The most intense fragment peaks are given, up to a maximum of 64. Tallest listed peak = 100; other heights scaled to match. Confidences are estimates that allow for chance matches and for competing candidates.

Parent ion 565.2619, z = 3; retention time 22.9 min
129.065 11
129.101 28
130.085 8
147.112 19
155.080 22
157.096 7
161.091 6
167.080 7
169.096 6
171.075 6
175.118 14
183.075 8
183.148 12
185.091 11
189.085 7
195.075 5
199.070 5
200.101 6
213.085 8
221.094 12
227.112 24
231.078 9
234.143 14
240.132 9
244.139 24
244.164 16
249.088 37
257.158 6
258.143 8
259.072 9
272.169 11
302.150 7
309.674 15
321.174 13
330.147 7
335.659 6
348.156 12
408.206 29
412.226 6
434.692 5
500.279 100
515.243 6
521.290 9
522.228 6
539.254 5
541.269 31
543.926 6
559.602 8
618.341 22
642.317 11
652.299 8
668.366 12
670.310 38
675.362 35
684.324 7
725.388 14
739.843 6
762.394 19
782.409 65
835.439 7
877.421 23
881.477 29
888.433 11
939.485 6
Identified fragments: {"b(6)": 670.31, "y(7)": 675.36, "b(5)": 541.27, "y(4)": 408.21, "y(1)-H2O": 129.10, "b(2)": 244.14, "b(2)-NH3": 227.11, "y(9)": 877.42, "y(6)": 618.34, "y(8)": 762.39, "y(1)": 147.11, "y(6)^2+": 309.67, "y(2)": 234.14, "y(3)": 321.17, "a(6)": 642.32, "y(5)": 521.29, "y(1)-NH3": 130.09, "b(6)-H2O": 652.30, "b(4)": 412.23, "precursor-CH4SO^3+": 543.93, "b(6)^2+": 335.66, "y(3)^2+": 161.09}
Interpretation: SRPAEEM(ox)DSGPISSSK, 0.99
Mods: oxidation on M7; Theoretical neutral mass: 1692.7625 Da; Mass error: +0.8 ppm; Protein match: Caspase-3 (CASP3, A0A671VEE6); Residues the ladder does not order: S1-R2, P3-A4

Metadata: Sample: Sparus aurata. Recorded for this sample: material: skin mucus; treatment: hypoxia. Protease: trypsin. Source instrument: Q Exactive.